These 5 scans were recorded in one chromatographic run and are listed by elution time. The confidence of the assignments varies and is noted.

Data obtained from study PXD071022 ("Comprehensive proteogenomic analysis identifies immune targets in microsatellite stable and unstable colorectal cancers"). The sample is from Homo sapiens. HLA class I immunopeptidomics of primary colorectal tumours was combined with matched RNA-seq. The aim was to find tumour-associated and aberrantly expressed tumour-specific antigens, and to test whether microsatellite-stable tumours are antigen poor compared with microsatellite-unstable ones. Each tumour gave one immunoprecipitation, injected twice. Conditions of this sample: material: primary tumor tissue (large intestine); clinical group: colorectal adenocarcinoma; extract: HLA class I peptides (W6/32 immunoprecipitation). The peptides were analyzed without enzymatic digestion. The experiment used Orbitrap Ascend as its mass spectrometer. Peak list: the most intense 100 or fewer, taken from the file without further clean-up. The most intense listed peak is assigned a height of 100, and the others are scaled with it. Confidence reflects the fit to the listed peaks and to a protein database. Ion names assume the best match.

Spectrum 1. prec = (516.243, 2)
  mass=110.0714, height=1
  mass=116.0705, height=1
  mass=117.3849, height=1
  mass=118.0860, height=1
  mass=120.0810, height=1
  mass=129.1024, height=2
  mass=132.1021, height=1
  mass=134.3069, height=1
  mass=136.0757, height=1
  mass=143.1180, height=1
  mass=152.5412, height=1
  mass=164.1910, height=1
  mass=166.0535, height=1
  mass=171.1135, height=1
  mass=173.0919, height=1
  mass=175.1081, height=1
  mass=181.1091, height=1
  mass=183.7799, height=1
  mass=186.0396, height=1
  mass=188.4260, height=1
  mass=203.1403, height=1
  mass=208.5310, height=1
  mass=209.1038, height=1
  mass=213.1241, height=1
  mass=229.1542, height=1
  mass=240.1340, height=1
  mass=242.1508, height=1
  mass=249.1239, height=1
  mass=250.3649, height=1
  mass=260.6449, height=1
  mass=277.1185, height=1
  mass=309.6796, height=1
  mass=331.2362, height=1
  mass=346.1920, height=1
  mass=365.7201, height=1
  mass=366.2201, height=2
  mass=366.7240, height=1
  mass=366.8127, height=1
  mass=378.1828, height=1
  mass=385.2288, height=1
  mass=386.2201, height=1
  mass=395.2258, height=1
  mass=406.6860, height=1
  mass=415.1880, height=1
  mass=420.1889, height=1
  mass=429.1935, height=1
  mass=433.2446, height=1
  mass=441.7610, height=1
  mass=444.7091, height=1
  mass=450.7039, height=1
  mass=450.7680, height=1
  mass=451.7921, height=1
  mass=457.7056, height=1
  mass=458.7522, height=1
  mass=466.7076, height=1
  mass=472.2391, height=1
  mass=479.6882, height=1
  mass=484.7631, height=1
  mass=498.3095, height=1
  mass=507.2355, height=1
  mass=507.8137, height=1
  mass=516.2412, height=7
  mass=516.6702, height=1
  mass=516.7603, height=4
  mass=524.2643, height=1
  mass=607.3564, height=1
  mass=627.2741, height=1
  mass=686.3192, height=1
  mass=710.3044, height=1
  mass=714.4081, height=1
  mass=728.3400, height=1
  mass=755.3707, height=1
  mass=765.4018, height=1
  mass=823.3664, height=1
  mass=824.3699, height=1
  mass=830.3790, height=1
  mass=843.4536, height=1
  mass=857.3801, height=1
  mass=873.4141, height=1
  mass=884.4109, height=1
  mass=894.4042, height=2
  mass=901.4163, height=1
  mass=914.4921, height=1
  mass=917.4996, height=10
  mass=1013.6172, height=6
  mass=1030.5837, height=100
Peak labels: 118.0860 (y1 +V), 175.1081 (y2 +G), 627.2741 (y6), 755.3707 (y7 +K), 378.1828 (y7++), 884.4109 (y8 +E), 277.1185 (b2 +FE), 728.3400 (b6), 857.3801 (b7 +E), 429.1935 (b7++), 457.7056 (b8++ +G), 415.1880 (y4-H2O), 524.2643 (b4-H2O), 420.1889 (b7-H2O++), 249.1239 (a2), 507.2355 (precursor-H2O++), 516.2412 (precursor++), 110.0714 (imm. H), 120.0810 (imm. F)
Candidate: FEKHGEEGV
Probability: 0.60
Runners-up: none found

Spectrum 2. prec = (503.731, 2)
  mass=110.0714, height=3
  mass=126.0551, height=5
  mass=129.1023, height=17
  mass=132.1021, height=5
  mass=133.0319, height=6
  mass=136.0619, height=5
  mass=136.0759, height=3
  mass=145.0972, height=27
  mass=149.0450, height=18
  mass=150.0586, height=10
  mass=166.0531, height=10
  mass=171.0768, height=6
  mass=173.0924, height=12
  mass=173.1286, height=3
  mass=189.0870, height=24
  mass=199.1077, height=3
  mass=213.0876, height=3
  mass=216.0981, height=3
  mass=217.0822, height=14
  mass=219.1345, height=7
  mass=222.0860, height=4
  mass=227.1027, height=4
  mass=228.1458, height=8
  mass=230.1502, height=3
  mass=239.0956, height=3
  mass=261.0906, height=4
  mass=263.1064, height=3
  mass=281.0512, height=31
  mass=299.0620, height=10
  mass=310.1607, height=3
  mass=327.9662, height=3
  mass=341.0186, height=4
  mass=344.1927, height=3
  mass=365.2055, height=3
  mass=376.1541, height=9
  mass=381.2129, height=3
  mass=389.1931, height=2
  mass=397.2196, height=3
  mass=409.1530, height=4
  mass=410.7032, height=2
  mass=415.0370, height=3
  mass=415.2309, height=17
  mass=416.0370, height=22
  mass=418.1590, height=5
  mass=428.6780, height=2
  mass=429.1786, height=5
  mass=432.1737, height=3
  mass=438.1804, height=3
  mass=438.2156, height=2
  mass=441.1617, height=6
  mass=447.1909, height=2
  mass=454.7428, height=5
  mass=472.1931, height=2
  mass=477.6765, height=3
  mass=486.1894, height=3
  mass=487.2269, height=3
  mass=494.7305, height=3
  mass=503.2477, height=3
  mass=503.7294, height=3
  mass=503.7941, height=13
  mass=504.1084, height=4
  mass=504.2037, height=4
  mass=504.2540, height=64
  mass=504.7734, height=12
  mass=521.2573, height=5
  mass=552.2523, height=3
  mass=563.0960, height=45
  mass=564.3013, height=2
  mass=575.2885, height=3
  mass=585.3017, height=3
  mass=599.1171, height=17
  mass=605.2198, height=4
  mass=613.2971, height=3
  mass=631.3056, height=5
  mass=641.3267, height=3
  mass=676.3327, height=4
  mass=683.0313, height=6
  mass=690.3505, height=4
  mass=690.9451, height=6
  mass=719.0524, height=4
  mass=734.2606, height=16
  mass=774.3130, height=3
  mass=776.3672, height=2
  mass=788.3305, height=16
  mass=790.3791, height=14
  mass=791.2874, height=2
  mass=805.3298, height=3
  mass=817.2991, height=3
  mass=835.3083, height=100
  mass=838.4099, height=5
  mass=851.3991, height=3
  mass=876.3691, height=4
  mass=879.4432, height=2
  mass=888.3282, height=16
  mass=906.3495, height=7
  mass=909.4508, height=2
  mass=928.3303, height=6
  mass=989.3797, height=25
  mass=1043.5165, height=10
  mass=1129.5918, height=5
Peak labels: 150.0586 (y1 +M), 376.1541 (y3 +PE), 447.1909 (y4 +A), 575.2885 (y5 +K), 676.3327 (y6 +T), 790.3791 (y7 +N), 217.0822 (b2 +SE), 432.1737 (b4 +NT), 631.3056 (b6 +KA), 261.0906 (y2-H2O), 429.1786 (y4-H2O), 613.2971 (b6-H2O), 189.0870 (a2), 503.7294 (precursor++)
Candidate: SENTKAPEM
Probability: 0.90
Runners-up: none found

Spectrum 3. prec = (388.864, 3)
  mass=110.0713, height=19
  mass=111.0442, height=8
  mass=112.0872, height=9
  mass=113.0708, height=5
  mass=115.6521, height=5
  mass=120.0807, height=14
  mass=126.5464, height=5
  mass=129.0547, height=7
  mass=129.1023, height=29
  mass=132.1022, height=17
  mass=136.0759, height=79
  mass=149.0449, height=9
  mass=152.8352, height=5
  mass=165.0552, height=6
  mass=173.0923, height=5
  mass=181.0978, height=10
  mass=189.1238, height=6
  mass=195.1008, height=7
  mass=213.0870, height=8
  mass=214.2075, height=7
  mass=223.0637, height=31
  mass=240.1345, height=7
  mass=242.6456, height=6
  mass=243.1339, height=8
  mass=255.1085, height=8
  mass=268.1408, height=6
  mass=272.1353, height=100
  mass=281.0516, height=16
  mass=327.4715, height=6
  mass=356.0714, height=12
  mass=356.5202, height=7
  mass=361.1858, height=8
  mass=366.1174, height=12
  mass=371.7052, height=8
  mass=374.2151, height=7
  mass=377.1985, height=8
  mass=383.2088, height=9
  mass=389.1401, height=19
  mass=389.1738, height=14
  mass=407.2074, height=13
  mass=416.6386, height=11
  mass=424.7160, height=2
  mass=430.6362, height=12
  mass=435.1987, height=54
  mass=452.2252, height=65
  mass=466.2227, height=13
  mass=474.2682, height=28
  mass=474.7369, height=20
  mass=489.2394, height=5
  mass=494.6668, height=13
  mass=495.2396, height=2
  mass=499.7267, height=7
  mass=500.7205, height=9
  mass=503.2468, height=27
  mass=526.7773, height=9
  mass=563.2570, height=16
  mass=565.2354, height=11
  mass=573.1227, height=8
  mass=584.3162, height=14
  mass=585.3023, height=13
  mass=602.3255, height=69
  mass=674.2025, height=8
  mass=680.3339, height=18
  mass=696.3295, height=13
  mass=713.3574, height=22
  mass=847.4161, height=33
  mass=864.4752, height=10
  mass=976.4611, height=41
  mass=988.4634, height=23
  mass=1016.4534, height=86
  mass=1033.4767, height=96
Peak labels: 132.1022 (y1 +I), 189.1238 (y2 +G), 474.2682 (y4 +RE), 602.3255 (y5 +Q), 272.1353 (b2 +RD), 435.1987 (b3 +Y), 563.2570 (b4 +Q), 847.4161 (b6 +QR), 976.4611 (b7 +E), 1033.4767 (b8 +G), 584.3162 (y5-H2O), 585.3023 (y5-NH3), 713.3574 (y6-NH3), 255.1085 (b2-NH3), 1016.4534 (b8-NH3), 407.2074 (a3), 112.0872 (imm. R-NH3), 136.0759 (imm. Y)
Candidate: RDYQQREGI
Probability: 0.99
Runners-up: none found

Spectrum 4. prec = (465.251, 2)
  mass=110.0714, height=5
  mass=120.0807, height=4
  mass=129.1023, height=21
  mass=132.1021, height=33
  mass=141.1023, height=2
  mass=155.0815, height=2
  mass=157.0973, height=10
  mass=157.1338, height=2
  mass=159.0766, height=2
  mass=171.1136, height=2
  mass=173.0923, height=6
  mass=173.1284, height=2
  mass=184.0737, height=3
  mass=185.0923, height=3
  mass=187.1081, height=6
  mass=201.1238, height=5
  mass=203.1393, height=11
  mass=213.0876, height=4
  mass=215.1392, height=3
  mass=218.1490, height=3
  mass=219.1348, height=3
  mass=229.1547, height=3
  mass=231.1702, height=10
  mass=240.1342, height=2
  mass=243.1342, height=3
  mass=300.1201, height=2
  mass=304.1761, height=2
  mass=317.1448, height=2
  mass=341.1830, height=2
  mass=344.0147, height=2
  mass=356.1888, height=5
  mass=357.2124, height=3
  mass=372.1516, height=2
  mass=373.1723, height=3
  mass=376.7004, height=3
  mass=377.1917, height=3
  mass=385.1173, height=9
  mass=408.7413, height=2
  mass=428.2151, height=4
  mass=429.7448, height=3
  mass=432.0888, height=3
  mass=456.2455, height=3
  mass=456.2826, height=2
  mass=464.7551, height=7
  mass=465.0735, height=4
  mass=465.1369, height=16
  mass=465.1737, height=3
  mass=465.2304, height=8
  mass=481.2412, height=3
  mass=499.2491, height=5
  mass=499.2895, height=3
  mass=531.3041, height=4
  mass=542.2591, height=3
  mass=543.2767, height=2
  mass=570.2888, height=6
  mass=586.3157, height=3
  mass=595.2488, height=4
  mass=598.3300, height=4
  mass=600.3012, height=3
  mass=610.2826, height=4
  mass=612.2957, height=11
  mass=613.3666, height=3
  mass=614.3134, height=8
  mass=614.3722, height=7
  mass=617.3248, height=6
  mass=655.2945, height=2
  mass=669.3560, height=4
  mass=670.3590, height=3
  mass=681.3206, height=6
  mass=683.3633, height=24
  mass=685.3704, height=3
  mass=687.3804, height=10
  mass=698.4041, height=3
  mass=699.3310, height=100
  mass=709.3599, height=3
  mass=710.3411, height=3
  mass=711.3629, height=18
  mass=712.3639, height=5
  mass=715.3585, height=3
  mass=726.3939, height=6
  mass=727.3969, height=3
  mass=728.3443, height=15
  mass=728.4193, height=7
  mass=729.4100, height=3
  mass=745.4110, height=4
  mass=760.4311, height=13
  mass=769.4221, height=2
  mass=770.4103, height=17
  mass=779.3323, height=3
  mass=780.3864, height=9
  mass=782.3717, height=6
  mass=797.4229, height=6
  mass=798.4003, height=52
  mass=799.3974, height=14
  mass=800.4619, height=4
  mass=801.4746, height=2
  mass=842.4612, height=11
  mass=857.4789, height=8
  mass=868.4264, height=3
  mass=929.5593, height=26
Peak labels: 132.1021 (y1 +L), 231.1702 (y2 +V), 745.4110 (y7), 842.4612 (y8 +P), 185.0923 (b2 +SP), 300.1201 (b3 +D), 428.2151 (b4 +K), 499.2491 (b5 +A), 570.2888 (b6 +A), 699.3310 (b7 +E), 798.4003 (b8 +V), 481.2412 (b5-H2O), 681.3206 (b7-H2O), 780.3864 (b8-H2O), 157.0973 (a2), 770.4103 (a8), 456.2455 (precursor-H2O++), 341.1830 (internal PDK), 612.2957 (internal PDKAAE), 799.3974 (b8 isotope)
Candidate: SPDKAAEVL
Probability: 0.99
Runners-up: none found

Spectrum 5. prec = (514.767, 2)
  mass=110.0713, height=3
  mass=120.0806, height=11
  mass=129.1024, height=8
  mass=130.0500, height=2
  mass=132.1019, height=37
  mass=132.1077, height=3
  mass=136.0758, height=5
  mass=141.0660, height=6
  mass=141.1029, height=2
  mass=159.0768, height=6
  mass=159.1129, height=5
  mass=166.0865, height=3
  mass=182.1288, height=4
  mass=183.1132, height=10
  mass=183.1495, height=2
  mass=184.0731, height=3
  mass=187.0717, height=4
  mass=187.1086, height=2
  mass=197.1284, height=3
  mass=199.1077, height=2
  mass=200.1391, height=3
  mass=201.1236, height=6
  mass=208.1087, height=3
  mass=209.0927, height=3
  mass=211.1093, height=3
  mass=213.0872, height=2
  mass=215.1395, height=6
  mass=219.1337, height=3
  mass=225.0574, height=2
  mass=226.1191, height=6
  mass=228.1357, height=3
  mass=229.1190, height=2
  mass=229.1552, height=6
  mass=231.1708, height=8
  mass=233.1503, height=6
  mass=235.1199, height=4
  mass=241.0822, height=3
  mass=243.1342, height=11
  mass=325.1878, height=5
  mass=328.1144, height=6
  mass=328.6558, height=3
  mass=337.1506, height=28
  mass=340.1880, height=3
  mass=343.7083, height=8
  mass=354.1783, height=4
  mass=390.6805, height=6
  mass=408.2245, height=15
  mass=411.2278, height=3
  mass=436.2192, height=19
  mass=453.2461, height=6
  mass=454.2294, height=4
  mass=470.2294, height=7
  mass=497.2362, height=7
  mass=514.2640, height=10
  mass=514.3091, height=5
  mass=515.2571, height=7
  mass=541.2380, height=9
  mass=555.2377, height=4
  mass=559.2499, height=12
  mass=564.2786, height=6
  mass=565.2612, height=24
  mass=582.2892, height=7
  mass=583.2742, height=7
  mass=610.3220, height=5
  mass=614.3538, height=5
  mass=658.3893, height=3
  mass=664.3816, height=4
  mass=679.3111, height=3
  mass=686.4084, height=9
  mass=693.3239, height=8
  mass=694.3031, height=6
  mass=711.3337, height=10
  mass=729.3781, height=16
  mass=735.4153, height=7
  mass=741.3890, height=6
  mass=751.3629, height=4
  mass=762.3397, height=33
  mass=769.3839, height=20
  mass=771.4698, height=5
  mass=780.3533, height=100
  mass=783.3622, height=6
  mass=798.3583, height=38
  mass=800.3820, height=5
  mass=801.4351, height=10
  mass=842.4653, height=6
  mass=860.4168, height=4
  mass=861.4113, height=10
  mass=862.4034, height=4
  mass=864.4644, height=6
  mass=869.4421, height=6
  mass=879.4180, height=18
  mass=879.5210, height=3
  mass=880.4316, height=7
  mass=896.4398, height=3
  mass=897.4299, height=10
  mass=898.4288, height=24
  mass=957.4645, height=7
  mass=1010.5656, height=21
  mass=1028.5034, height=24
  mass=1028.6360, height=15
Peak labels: 132.1019 (y1 +L), 231.1708 (y2 +V), 226.1191 (b2 +QP), 354.1783 (b3 +Q), 453.2461 (b4 +V), 582.2892 (b5 +E), 711.3337 (b6 +E), 798.3583 (b7 +S), 897.4299 (b8 +V), 208.1087 (b2-H2O), 209.0927 (b2-NH3), 337.1506 (b3-NH3), 436.2192 (b4-NH3), 564.2786 (b5-H2O), 565.2612 (b5-NH3), 693.3239 (b6-H2O), 694.3031 (b6-NH3), 780.3533 (b7-H2O), 879.4180 (b8-H2O), 869.4421 (a8), 325.1878 (internal PQV), 454.2294 (internal PQVE), 583.2742 (internal PQVEE)
Candidate: QPQVEESVL
Probability: 0.99
Runners-up: none found